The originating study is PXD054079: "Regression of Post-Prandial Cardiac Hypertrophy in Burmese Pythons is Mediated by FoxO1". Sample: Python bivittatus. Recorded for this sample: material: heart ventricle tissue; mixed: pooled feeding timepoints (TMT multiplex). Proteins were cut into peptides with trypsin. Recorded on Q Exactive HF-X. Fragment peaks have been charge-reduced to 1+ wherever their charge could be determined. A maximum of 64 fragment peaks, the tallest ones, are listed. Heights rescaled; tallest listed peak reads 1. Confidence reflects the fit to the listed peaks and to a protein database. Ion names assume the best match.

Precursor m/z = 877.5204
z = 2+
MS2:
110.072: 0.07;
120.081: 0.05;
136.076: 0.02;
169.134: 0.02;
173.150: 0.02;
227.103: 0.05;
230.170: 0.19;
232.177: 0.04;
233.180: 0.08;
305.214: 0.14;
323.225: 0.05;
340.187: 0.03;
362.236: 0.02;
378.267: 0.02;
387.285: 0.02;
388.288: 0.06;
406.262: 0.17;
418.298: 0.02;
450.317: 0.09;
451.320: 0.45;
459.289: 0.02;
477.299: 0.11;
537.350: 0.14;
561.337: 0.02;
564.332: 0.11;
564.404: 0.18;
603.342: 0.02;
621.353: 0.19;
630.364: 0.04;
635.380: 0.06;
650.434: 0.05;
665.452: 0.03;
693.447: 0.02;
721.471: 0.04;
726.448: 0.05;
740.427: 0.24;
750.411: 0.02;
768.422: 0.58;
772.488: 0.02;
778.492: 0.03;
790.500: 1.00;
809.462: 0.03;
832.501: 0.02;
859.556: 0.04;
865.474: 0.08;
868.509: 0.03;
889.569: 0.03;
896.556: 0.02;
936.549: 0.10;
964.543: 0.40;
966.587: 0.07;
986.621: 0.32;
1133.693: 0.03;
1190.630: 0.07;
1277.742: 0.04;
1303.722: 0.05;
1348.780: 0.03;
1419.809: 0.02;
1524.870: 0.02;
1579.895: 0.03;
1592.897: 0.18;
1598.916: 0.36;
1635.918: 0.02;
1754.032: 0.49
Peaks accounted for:
451.320: y1 +K[TMTpro]
564.404: y2 +I
693.447: y3 +E
790.500: y4 +P
889.569: y5 +V
986.621: y6 +P
1133.693: y7 +F
1277.742: y9 +SG
1348.780: y10 +A
406.262: b1 +[TMTpro]-T
477.299: b2 +A
564.332: b3 +S
621.353: b4 +G
768.422: b5 +F
865.474: b6 +P
964.543: b7 +V
1190.630: b9 +PE
1303.722: b10 +I
772.488: y4-H2O
630.364: y9-H2O++
459.289: b2-H2O
603.342: b4-H2O
750.411: b5-H2O
378.267: a1
740.427: a5
936.549: a7
868.509: precursor-H2O++
1754.032: precursor
227.103: internal PE
340.187: internal PEI
120.081: F immonium
305.214: tag ion
Sequence: [TMTpro]-TASGFPVPEIK[TMTpro] 0.99
Mods: a TMTpro tag on the N-terminus and a TMTpro tag on K11
Explained intensity: 72%
Bond coverage: 10 of 10
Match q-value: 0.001
Protein match: Basement membrane-specific heparan sulfate proteoglycan core protein (HSPG2, A0A9F5JAX4)
Location: 3697-3707
Organism: Python bivittatus
Measured neutral mass: 1753.026 Da
Specificity: one end was not made by the enzyme